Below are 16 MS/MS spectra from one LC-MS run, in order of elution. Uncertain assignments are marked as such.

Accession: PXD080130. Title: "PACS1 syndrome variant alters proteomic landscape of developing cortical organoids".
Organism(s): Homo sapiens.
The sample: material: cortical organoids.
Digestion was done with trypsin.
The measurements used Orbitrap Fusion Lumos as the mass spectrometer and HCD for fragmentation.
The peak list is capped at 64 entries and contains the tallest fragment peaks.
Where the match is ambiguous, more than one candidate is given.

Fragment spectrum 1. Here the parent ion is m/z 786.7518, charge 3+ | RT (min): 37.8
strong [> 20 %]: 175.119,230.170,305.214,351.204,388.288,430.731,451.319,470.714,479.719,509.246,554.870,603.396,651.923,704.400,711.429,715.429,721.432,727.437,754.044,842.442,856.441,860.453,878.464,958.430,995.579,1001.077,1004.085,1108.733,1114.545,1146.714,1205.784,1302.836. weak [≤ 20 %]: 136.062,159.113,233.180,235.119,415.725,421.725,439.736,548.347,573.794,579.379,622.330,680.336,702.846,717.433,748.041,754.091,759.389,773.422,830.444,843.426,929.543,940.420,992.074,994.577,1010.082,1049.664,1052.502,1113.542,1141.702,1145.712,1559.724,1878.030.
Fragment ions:
m/z 451.319: y1 +K(tmtpro)
m/z 579.379: y2 +Q
m/z 1108.733: y4 +PK(tmtpro)
m/z 554.870: y4^2
m/z 1205.784: y5 +P
m/z 603.396: y5^2
m/z 1302.836: y6 +P
m/z 651.923: y6^2
m/z 548.347: b2 +(tmtpro)-SR
m/z 704.400: b4-H3PO4
m/z 958.430: b6-H3PO4
m/z 479.719: b6-H3PO4^2
m/z 754.091: precursor-H3PO4^3
m/z 305.214: cleaved tag
Sequences that fit:
- (tmtpro)-SRS(ph)SSS(ph)PPPK(tmtpro)QK(tmtpro) [uncertain]
- (tmtpro)-SRSS(ph)SS(ph)PPPK(tmtpro)QK(tmtpro) [outside chance]
- (tmtpro)-SRSSS(ph)S(ph)PPPK(tmtpro)QK(tmtpro) [outside chance]
- (tmtpro)-S(ph)RSSSS(ph)PPPK(tmtpro)QK(tmtpro) [outside chance]
The doubt is over which residue is modified.
Protein match: Serine/arginine repetitive matrix protein 2 (SRRM2, Q9UQ35)
Location: 815-826

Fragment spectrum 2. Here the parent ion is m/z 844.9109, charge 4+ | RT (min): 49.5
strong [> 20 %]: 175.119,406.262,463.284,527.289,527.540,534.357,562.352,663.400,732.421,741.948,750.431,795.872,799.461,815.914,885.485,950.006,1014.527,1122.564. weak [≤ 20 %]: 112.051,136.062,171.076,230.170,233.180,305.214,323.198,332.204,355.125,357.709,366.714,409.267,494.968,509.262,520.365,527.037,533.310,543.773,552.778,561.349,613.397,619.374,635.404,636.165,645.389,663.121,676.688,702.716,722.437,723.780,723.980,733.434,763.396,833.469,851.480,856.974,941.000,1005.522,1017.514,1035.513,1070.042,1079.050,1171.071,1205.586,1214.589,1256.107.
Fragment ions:
m/z 175.119: y1 +R
m/z 520.365: y3^2 +K(tmtpro)K(tmtpro)
m/z 613.397: y5^2 +GE
m/z 409.267: y5^3
m/z 741.948: y7^2 +QE
m/z 494.968: y7^3
m/z 799.461: y8^2 +D
m/z 533.310: y8^3
m/z 856.974: y9^2 +D
m/z 885.485: y10^2 +G
m/z 950.006: y11^2 +E
m/z 1014.527: y12^2 +E
m/z 676.688: y12^3
m/z 1079.050: y13^2 +E
m/z 406.262: b1 +(tmtpro)-T
m/z 463.284: b2 +G
m/z 562.352: b3 +V
m/z 663.400: b4 +T
m/z 750.431: b5 +S
m/z 851.480: b6 +T
m/z 733.434: y7-NH3^2
m/z 941.000: y11-H2O^2
m/z 1005.522: y12-H2O^2
m/z 1070.042: y13-H2O^2
m/z 1171.071: y15-H3PO4^2
m/z 1214.589: y16-H3PO4^2
m/z 645.389: b4-H2O
m/z 732.421: b5-H2O
m/z 833.469: b6-H2O
m/z 1122.564: b9-H3PO4
m/z 534.357: a3
m/z 635.404: a4
m/z 722.437: a5
m/z 619.374: int(GEK(tmtpro))
m/z 305.214: cleaved tag
Sequences that fit:
- (tmtpro)-TGVTSTSDS(ph)EEEGDDQEGEK(tmtpro)K(tmtpro)R [favoured]
- (tmtpro)-TGVTSTS(ph)DSEEEGDDQEGEK(tmtpro)K(tmtpro)R [outside chance]
The doubt is over which residue is modified.
Protein match: PC4 and SFRS1-interacting protein (PSIP1, O75475)
Location: 267-288

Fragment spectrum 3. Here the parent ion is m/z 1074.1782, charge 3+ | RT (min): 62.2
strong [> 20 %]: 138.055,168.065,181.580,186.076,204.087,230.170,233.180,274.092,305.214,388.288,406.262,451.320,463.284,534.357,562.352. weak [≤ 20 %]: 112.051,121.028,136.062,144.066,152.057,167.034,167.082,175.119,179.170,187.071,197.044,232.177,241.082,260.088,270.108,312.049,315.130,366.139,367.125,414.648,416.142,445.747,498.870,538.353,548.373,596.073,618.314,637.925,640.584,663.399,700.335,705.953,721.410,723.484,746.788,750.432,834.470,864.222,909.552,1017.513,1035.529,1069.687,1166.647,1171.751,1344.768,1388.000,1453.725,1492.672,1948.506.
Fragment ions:
m/z 451.320: y1 +K(tmtpro)
m/z 1069.687: y4 +GEK(tmtpro)
m/z 721.410: y7^2 +DQE
m/z 406.262: b1 +(tmtpro)-T
m/z 463.284: b2 +G
m/z 562.352: b3 +V
m/z 663.399: b4 +T
m/z 750.432: b5 +S
m/z 1035.529: b8-H3PO4
m/z 534.357: a3
m/z 315.130: int(QEG)
m/z 416.142: int(GDDQ)
m/z 305.214: cleaved tag
Sequences that fit:
- (tmtpro)-TGVTSTS(ph)DSEEEGDDQEGEK(tmtpro)K(tmtpro) [uncertain]
- (tmtpro)-TGVTST(ph)SDSEEEGDDQEGEK(tmtpro)K(tmtpro) [outside chance]
- (tmtpro)-TGVTSTSDS(ph)EEEGDDQEGEK(tmtpro)K(tmtpro) [outside chance]
The doubt is over which residue is modified.
Protein match: PC4 and SFRS1-interacting protein (PSIP1, O75475)
Location: 267-287

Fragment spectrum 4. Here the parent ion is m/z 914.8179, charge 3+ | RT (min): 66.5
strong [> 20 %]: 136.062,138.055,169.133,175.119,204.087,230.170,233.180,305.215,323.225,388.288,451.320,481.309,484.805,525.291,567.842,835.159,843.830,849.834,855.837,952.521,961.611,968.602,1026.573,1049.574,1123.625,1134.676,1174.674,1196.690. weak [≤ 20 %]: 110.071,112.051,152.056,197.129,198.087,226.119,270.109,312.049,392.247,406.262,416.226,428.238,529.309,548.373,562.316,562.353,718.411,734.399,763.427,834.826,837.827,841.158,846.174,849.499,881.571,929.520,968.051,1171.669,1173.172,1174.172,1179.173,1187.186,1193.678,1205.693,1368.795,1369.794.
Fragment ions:
m/z 451.320: y1 +K(tmtpro)
m/z 961.611: y6
m/z 481.309: y6^2
m/z 392.247: b1 +(tmtpro)-S
m/z 881.571: b3 +GK(tmtpro)
m/z 968.602: b4 +S
m/z 484.805: b4^2
m/z 1134.676: b6-H3PO4
m/z 567.842: b6-H3PO4^2
m/z 305.215: cleaved tag
Sequences that fit:
- (tmtpro)-SGK(tmtpro)SPS(ph)PSPTS(ph)PGSLRK(tmtpro) [favoured]
- (tmtpro)-SGK(tmtpro)SPS(ph)PS(ph)PTSPGSLRK(tmtpro) [outside chance]
The doubt is over which residue is modified.
Protein match: Serine/threonine-protein kinase DCLK1 (DCLK1, O15075)
Location: 327-343

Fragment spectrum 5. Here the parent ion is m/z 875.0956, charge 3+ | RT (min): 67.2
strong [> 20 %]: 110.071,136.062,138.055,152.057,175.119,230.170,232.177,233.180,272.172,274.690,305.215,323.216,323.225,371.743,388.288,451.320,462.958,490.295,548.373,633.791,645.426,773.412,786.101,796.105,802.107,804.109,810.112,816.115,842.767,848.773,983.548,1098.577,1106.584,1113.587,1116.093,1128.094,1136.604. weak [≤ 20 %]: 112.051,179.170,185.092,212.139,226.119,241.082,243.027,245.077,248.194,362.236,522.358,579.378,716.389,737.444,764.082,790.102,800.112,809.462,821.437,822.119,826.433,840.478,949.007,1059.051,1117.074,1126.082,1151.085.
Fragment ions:
m/z 175.119: y1 +R
m/z 272.172: y2 +P
m/z 362.236: b1 +(tmtpro)-G
m/z 490.295: b2 +Q
m/z 716.389: b4 +PE
m/z 773.412: b5 +G
m/z 983.548: b7 +PL
m/z 305.215: cleaved tag
Sequences that fit:
- (tmtpro)-GQPEGPLPSSS(ph)PRS(ph)PSGLRPR [outside chance]
- (tmtpro)-GQPEGPLPSSSPRS(ph)PS(ph)GLRPR [outside chance]
- (tmtpro)-GQPEGPLPSSS(ph)PRSPS(ph)GLRPR [outside chance]
- (tmtpro)-GQPEGPLPS(ph)SS(ph)PRSPSGLRPR [outside chance]
The doubt is over which residue is modified.

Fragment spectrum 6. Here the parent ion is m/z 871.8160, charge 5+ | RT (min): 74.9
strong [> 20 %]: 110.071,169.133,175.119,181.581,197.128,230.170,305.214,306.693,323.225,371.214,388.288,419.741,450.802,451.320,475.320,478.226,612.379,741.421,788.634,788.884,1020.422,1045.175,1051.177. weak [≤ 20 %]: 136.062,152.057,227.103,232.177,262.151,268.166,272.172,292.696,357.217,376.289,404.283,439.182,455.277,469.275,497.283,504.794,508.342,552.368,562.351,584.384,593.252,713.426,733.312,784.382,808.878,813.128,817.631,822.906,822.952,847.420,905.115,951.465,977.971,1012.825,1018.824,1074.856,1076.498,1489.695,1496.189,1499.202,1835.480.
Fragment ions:
m/z 175.119: y1 +R
m/z 262.151: y2 +S
m/z 478.226: y4 +SE
m/z 593.252: y5 +D
m/z 404.283: b1 +(tmtpro)-V
m/z 475.320: b2 +A
m/z 612.379: b3 +H
m/z 306.693: b3^2
m/z 741.421: b4 +E
m/z 371.214: b4^2
m/z 419.741: b5^2 +P
m/z 469.275: b6^2 +V
m/z 504.794: b7^2 +A
m/z 733.312: y7-H3PO4
m/z 1020.422: y10-H3PO4
m/z 376.289: a1
m/z 584.384: a3
m/z 713.426: a4
m/z 169.133: int(PV-CO)
m/z 197.128: int(PV)
m/z 227.103: int(EP)
m/z 268.166: int(PVA)
m/z 439.182: int(PPED)
m/z 562.351: int(K(tmtpro)E)
m/z 110.071: Imm-H
m/z 305.214: cleaved tag
Sequences that fit:
- (tmtpro)-VAHEPVAPPEDK(tmtpro)ES(ph)ESEAK(tmtpro)VDGETAS(ph)DSESR [uncertain]
- (tmtpro)-VAHEPVAPPEDK(tmtpro)ESES(ph)EAK(tmtpro)VDGETAS(ph)DSESR [outside chance]
- (tmtpro)-VAHEPVAPPEDK(tmtpro)ES(ph)ESEAK(tmtpro)VDGET(ph)ASDSESR [outside chance]
- (tmtpro)-VAHEPVAPPEDK(tmtpro)ESES(ph)EAK(tmtpro)VDGET(ph)ASDSESR [outside chance]
The doubt is over which residue is modified.
Protein match: Phosphatidate cytidylyltransferase 2 (CDS2, O95674)
Location: 8-38

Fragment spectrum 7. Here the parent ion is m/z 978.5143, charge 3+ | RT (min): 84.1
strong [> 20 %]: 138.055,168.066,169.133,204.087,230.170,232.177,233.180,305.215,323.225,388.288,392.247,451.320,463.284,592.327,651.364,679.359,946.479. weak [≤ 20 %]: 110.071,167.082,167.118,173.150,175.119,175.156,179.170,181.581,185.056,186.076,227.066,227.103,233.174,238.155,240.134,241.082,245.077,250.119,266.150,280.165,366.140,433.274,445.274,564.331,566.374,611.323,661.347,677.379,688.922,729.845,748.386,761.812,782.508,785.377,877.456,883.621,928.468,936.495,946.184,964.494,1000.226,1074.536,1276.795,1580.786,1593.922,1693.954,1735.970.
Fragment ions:
m/z 451.320: y1 +K(tmtpro)
m/z 883.621: y2 +K(tmtpro)
m/z 566.374: y4^2 +TF
m/z 688.922: y7^2 +TGS
m/z 1693.954: y10 +TSE
m/z 392.247: b1 +(tmtpro)-S
m/z 463.284: b2 +A
m/z 592.327: b3 +E
m/z 679.359: b4 +S
m/z 877.456: b6 +PT
m/z 445.274: b2-H2O
m/z 661.347: b4-H2O
m/z 946.479: b7-H3PO4
m/z 564.331: a3
m/z 651.364: a4
m/z 305.215: cleaved tag
Sequences that fit:
- (tmtpro)-SAESPTS(ph)PVTSETGSTFK(tmtpro)K(tmtpro) [favoured]
- (tmtpro)-SAESPTSPVTS(ph)ETGSTFK(tmtpro)K(tmtpro) [outside chance]
- (tmtpro)-SAESPTSPVT(ph)SETGSTFK(tmtpro)K(tmtpro) [outside chance]
The doubt is over which residue is modified.
Protein match: A-kinase anchor protein 12 (AKAP12, Q02952)
Location: 280-298

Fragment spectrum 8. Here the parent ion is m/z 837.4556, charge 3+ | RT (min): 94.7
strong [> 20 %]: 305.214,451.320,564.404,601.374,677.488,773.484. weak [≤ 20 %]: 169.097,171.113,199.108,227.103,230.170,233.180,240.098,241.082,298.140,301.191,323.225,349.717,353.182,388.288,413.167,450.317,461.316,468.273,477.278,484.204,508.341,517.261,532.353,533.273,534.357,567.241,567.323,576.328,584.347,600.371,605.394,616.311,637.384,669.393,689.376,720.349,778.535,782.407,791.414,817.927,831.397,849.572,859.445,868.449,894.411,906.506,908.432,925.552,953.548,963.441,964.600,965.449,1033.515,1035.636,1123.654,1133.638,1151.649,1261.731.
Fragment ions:
m/z 451.320: y1 +K(tmtpro)
m/z 564.404: y2 +L
m/z 677.488: y3 +L
m/z 778.535: y4 +T
m/z 849.572: y5 +A
m/z 964.600: y6 +D
m/z 1035.636: y7 +A
m/z 1261.731: y9 +PE
m/z 906.506: y15^2
m/z 461.316: b1 +(tmtpro)-R
m/z 532.353: b2 +A
m/z 831.397: b13^2
m/z 601.374: b3-H3PO4
m/z 301.191: b3-H3PO4^2
m/z 349.717: b4-H3PO4^2
m/z 953.548: b7-H3PO4
m/z 1033.515: b7-H2O
m/z 477.278: b7-H3PO4^2
m/z 517.261: b7-H2O^2
m/z 1151.649: b9-H3PO4
m/z 576.328: b9-H3PO4^2
m/z 616.311: b9-H2O^2
m/z 689.376: b11-H3PO4^2
m/z 782.407: b13-H3PO4^2
m/z 817.927: b14-H3PO4^2
m/z 868.449: b15-H3PO4^2
m/z 908.432: b15-H2O^2
m/z 171.113: int(TP-CO)
m/z 199.108: int(TP)
m/z 227.103: int(PE)
m/z 298.140: int(PEA)
m/z 353.182: int(PPGT)
m/z 413.167: int(PEAD)
m/z 484.204: int(PEADA)
m/z 305.214: cleaved tag
Sequences that fit:
- (tmtpro)-RAS(ph)PPGTPTPEADATLLK(tmtpro) [secure]
Theoretical neutral mass: 2509.3439 Da
Error: +0.4 ppm
Protein match: GTP-binding protein REM 2 (REM2, Q8IYK8)
Location: 25-42

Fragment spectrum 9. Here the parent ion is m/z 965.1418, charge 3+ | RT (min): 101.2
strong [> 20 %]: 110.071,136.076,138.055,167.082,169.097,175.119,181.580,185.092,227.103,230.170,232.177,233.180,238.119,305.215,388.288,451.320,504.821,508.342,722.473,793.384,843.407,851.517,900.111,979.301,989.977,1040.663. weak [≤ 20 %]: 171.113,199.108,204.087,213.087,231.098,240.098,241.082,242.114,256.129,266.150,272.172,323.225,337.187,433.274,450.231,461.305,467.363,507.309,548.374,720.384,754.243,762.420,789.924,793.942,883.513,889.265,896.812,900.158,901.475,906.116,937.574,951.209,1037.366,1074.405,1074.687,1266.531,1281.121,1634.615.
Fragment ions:
m/z 451.320: y1 +K(tmtpro)
m/z 508.342: y2 +G
m/z 722.473: y4 +TI
m/z 851.517: y5 +E
m/z 507.309: b2 +(tmtpro)-TT
m/z 461.305: b3-H2O^2
m/z 504.821: b4-H3PO4^2
m/z 136.076: Imm-Y
m/z 305.215: cleaved tag
Sequences that fit:
- (tmtpro)-TTK(tmtpro)S(ph)PS(ph)DSGYSYETIGK(tmtpro) [outside chance]
- (tmtpro)-TTK(tmtpro)S(ph)PSDS(ph)GYSYETIGK(tmtpro) [outside chance]
- (tmtpro)-TTK(tmtpro)S(ph)PSDSGY(ph)SYETIGK(tmtpro) [outside chance]
- (tmtpro)-TTK(tmtpro)S(ph)PSDSGYSY(ph)ETIGK(tmtpro) [outside chance]
The doubt is over which residue is modified.

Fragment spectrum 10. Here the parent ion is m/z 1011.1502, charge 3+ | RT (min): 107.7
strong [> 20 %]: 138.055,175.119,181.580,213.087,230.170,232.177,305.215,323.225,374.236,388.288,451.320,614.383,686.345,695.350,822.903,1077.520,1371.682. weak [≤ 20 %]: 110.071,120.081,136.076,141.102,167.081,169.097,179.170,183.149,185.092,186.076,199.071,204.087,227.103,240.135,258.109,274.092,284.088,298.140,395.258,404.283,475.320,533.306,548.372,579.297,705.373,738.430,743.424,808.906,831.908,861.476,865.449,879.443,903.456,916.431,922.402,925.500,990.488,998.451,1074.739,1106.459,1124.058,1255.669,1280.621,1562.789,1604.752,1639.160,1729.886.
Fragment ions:
m/z 451.320: y1 +K(tmtpro)
m/z 614.383: y2 +Y
m/z 743.424: y3 +E
m/z 903.456: y4 +C(cam)
m/z 990.488: y5 +S
m/z 1077.520: y6 +S
m/z 1562.789: y10
m/z 1124.058: y16^2
m/z 1280.621: y19^2 +PSE
m/z 579.297: b8-H3PO4^2
m/z 1371.682: b10-H3PO4
m/z 686.345: b10-H3PO4^2
m/z 822.903: b12-H3PO4^2
m/z 879.443: b13-H3PO4^2
m/z 136.076: Imm-Y
m/z 305.215: cleaved tag
Sequences that fit:
- (tmtpro)-S(ph)PSEARQDVDLC(cam)LVSSC(cam)EYK(tmtpro) [secure]
Theoretical neutral mass: 3030.4325 Da
Error: -1.2 ppm
Protein match: Microtubule-associated protein 1B (MAP1B, P46821)
Location: 2072-2091

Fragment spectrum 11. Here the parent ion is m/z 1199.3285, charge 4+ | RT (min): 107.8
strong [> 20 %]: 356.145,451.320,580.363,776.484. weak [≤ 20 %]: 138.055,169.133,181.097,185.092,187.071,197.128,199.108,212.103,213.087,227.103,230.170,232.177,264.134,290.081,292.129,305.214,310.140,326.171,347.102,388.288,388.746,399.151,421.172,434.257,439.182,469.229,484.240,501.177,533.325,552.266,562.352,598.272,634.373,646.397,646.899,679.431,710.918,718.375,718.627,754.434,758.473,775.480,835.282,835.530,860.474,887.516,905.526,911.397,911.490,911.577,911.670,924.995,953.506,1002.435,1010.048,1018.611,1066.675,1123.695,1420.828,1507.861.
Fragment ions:
m/z 451.320: y1 +K(tmtpro)
m/z 580.363: y2 +E
m/z 679.431: y3 +V
m/z 776.484: y4 +P
m/z 388.746: y4^2
m/z 905.526: y5 +E
m/z 1018.611: y6 +L
m/z 434.257: b1 +(tmtpro)-E
m/z 533.325: b2 +V
m/z 634.373: b3 +T
m/z 1066.675: b4 +K(tmtpro)
m/z 1123.695: b5 +G
m/z 562.352: b5^2
m/z 646.397: b7^2 +PA
m/z 1420.828: b8 +E
m/z 710.918: b8^2
m/z 1507.861: b9 +S
m/z 754.434: b9^2
m/z 860.474: b11^2 +PD
m/z 924.995: b12^2 +E
m/z 953.506: b13^2 +G
m/z 1010.048: b14^2 +I
m/z 758.473: y4-H2O
m/z 887.516: y5-H2O
m/z 169.133: int(PV-CO)
m/z 185.092: int(SP)
m/z 187.071: int(EG)
m/z 197.128: int(PV)
m/z 199.108: int(PE-CO)
m/z 213.087: int(PD)
m/z 227.103: int(PE)
m/z 290.081: int(EC(cam))
m/z 326.171: int(EPV)
m/z 347.102: int(GEC(cam))
m/z 356.145: int(PEE)
m/z 399.151: int(PDEG)
m/z 469.229: int(PEEL)
m/z 598.272: int(PEELE)
m/z 305.214: cleaved tag
m/z 646.899: b7^2 isotope
Sequences that fit:
- (tmtpro)-EVTK(tmtpro)GPAESPDEGITTTEGEGEC(cam)EQT(ph)PEELEPVEK(tmtpro) [favoured]
- (tmtpro)-EVTK(tmtpro)GPAESPDEGITTT(ph)EGEGEC(cam)EQTPEELEPVEK(tmtpro) [outside chance]
- (tmtpro)-EVTK(tmtpro)GPAESPDEGITT(ph)TEGEGEC(cam)EQTPEELEPVEK(tmtpro) [outside chance]
- (tmtpro)-EVTK(tmtpro)GPAESPDEGIT(ph)TTEGEGEC(cam)EQTPEELEPVEK(tmtpro) [outside chance]
The doubt is over which residue is modified.
Protein match: Microtubule-associated protein 1B (MAP1B, P46821)
Location: 883-917

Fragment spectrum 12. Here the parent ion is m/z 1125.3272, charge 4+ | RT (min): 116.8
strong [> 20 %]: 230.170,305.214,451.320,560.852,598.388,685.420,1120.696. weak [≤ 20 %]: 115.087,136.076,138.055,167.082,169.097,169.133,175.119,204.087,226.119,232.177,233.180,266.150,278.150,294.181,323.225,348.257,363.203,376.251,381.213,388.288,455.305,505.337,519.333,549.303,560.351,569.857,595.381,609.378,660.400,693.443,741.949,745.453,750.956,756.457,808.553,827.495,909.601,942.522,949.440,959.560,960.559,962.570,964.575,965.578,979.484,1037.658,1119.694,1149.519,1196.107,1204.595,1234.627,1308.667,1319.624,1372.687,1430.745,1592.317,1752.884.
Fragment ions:
m/z 451.320: y1 +K(tmtpro)
m/z 598.388: y2 +F
m/z 685.420: y3 +S
m/z 756.457: y4 +A
m/z 827.495: y5 +A
m/z 942.522: y6 +D
m/z 1234.627: y8 +YE
m/z 1430.745: y10 +PV
m/z 376.251: b1 +(tmtpro)-A
m/z 808.553: b2 +K(tmtpro)
m/z 909.601: b3 +T
m/z 455.305: b3^2
m/z 1037.658: b4 +Q
m/z 519.333: b4^2
m/z 1120.696: b5-H3PO4
m/z 560.852: b5-H3PO4^2
m/z 609.378: b6-H3PO4^2
m/z 750.956: b9-H3PO4^2
m/z 348.257: a1
m/z 169.097: int(PA)
m/z 226.119: int(PQ)
m/z 266.150: int(PAP)
m/z 294.181: int(PPV)
m/z 381.213: int(PPVS)
m/z 549.303: int(PPVSPA)
m/z 136.076: Imm-Y
m/z 305.214: cleaved tag
Sequences that fit:
- (tmtpro)-AK(tmtpro)TQT(ph)PPVSPAPQPTEERLPSS(ph)PVYEDAASFK(tmtpro) [uncertain]
- (tmtpro)-AK(tmtpro)TQT(ph)PPVSPAPQPTEERLPS(ph)SPVYEDAASFK(tmtpro) [outside chance]
- (tmtpro)-AK(tmtpro)TQT(ph)PPVSPAPQPT(ph)EERLPSSPVYEDAASFK(tmtpro) [outside chance]
- (tmtpro)-AK(tmtpro)TQT(ph)PPVS(ph)PAPQPTEERLPSSPVYEDAASFK(tmtpro) [outside chance]
The doubt is over which residue is modified.
Protein match: Src substrate cortactin (CTTN, Q14247)
Location: 397-428

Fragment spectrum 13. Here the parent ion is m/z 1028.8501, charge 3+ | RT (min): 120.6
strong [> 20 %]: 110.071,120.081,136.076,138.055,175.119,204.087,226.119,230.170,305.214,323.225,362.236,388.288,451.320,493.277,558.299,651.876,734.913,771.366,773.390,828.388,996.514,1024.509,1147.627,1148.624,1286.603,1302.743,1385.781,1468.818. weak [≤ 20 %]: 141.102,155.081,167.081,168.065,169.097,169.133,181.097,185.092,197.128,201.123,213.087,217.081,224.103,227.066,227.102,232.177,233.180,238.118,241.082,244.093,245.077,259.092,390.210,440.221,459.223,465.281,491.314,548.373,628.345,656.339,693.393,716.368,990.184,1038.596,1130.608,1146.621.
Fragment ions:
m/z 175.119: y1 +R
m/z 390.210: y4 +GSA
m/z 558.299: y6 +PA
m/z 716.368: y8 +GT
m/z 773.390: y9 +G
m/z 1302.743: y11 +PK(tmtpro)
m/z 651.876: y11^2
m/z 362.236: b1 +(tmtpro)-G
m/z 493.277: b2 +M
m/z 656.339: b3 +Y
m/z 771.366: b4 +D
m/z 828.388: b5 +G
m/z 1024.509: b7 +PV
m/z 1286.603: b9 +FD
m/z 1385.781: y12-H3PO4
m/z 693.393: y12-H3PO4^2
m/z 465.281: a2
m/z 628.345: a3
m/z 996.514: a7
m/z 141.102: int(PA-CO)
m/z 155.081: int(GP)
m/z 169.097: int(PA)
m/z 169.133: int(PV-CO)
m/z 197.128: int(PV)
m/z 226.119: int(PAG)
m/z 459.223: int(PVFD)
m/z 120.081: Imm-F
m/z 136.076: Imm-Y
m/z 305.214: cleaved tag
Sequences that fit:
- (tmtpro)-GMYDGPVFDLTTT(ph)PK(tmtpro)GGTPAGSAR [secure]
Theoretical neutral mass: 3083.5284 Da
Error: +0.0 ppm
Protein match: Dihydropyrimidinase-related protein 3 (DPYSL3, Q14195)
Location: 497-520

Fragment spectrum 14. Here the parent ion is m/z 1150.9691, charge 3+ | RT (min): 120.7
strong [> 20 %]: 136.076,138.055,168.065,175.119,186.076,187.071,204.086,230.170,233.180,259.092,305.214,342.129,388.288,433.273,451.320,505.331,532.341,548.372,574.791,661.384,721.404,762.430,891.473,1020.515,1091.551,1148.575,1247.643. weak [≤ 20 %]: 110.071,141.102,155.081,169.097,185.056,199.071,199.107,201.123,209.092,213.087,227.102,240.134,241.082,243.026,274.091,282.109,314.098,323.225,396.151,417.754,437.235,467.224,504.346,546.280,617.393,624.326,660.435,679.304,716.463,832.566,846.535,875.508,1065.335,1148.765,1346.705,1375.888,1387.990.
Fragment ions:
m/z 451.320: y1 +K(tmtpro)
m/z 548.372: y2 +P
m/z 433.273: b1 +(tmtpro)-Q
m/z 532.341: b2 +V
m/z 661.384: b3 +E
m/z 762.430: b4 +T
m/z 891.473: b5 +E
m/z 1020.515: b6 +E
m/z 1091.551: b7 +A
m/z 1148.575: b8 +G
m/z 1247.643: b9 +V
m/z 1346.705: b10 +V
m/z 617.393: y3-H3PO4
m/z 716.463: y4-H3PO4
m/z 1148.765: y5-H3PO4
m/z 1375.888: y7-H3PO4
m/z 504.346: a2
m/z 660.435: int(NLK(tmtpro))
m/z 305.214: cleaved tag
Sequences that fit:
- (tmtpro)-QVETEEAGVVTTATASVNLK(tmtpro)VS(ph)PK(tmtpro) [secure]
Theoretical neutral mass: 3449.8840 Da
Error: +0.4 ppm
Protein match: PC4 and SFRS1-interacting protein (PSIP1, O75475)
Location: 156-179

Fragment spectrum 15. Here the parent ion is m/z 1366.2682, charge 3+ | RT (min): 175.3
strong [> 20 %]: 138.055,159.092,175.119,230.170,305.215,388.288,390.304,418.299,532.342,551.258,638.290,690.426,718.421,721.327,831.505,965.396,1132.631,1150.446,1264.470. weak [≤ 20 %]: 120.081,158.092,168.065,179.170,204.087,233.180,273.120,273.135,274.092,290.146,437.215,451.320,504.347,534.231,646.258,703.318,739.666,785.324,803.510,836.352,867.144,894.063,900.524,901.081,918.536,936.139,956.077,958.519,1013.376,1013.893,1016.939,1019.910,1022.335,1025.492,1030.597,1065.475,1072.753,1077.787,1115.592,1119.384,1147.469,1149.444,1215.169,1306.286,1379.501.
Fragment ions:
m/z 175.119: y1 +R
m/z 290.146: y2 +D
m/z 437.215: y3 +F
m/z 551.258: y4 +N
m/z 638.290: y5 +S
m/z 785.324: y6 +M(ox)
m/z 418.299: b1 +(tmtpro)-L
m/z 532.342: b2 +N
m/z 718.421: b3 +W
m/z 831.505: b4 +L
m/z 918.536: b5 +S
m/z 1132.631: b7 +VD
m/z 158.092: y1-NH3
m/z 273.120: y2-NH3
m/z 534.231: y4-NH3
m/z 721.327: y6-CH4SO
m/z 836.352: y7-CH4SO
m/z 965.396: y8-CH4SO
m/z 900.524: b5-H2O
m/z 390.304: a1
m/z 504.347: a2
m/z 690.426: a3
m/z 803.510: a4
m/z 120.081: Imm-F
m/z 159.092: Imm-W
m/z 305.215: cleaved tag
Sequences that fit:
- (tmtpro)-LNWLSVDFNNWK(tmtpro)DWEDDS(ph)DEDM(ox)SNFDR [probable]
Theoretical neutral mass: 4095.7756 Da
Error: +1.8 ppm
Protein match: Prostaglandin E synthase 3 (PTGES3, Q15185)
Location: 96-122

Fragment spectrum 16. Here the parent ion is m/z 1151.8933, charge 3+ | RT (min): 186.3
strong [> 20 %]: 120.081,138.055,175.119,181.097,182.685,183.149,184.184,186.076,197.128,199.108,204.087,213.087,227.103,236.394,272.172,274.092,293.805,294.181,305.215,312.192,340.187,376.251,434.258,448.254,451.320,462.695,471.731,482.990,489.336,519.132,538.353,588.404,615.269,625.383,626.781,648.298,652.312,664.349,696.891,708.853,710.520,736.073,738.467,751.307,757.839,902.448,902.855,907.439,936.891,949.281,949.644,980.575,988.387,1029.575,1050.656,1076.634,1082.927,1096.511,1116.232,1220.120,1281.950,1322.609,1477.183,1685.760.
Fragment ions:
m/z 451.320: y1 +K(tmtpro)
m/z 538.353: y2 +S
m/z 625.383: y3 +S
m/z 738.467: y4 +I
m/z 434.258: b1 +(tmtpro)-E
m/z 664.349: b3 +TE
m/z 1096.511: b7-H3PO4
m/z 120.081: Imm-F
m/z 305.215: cleaved tag
Sequences that fit:
- (tmtpro)-ETET(ph)FSDSS(ph)PIEIIDEFPTLISSK(tmtpro) [outside chance]
- (tmtpro)-ETETFS(ph)DSS(ph)PIEIIDEFPTLISSK(tmtpro) [outside chance]
- (tmtpro)-ETET(ph)FSDSSPIEIIDEFPT(ph)LISSK(tmtpro) [outside chance]
- (tmtpro)-ETETFS(ph)DSSPIEIIDEFPT(ph)LISSK(tmtpro) [outside chance]
The doubt is over which residue is modified.